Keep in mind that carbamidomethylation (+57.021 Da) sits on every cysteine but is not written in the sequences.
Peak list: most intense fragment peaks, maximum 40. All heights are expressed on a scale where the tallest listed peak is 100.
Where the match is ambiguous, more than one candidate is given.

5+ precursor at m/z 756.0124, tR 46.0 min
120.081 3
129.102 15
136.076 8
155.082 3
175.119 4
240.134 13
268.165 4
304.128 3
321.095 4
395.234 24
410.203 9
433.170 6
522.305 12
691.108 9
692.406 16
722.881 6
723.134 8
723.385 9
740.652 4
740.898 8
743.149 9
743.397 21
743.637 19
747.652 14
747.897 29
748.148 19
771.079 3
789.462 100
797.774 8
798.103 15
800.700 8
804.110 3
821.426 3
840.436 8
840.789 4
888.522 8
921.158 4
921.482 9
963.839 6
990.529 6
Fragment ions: 789.462 [y7+]; 395.234 [y7++]; 692.406 [y6+]; 522.305 [y4+]; 136.076 [Imm-Y]; 888.522 [y8+]; 433.170 [b4-H2O+]; 268.165 [internal PLG]; 175.119 [y1+]; 120.081 [Imm-F]; 304.128 [b3-H2O+]
Candidate: YGTEKPLGFYIRDGSSVRVTPHGLEKVPGIFISR
ID confidence: 60%
Measured neutral mass: 3775.026 Da

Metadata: The sample was obtained from Homo sapiens. Cleaved with trypsin. Frag. method: HCD.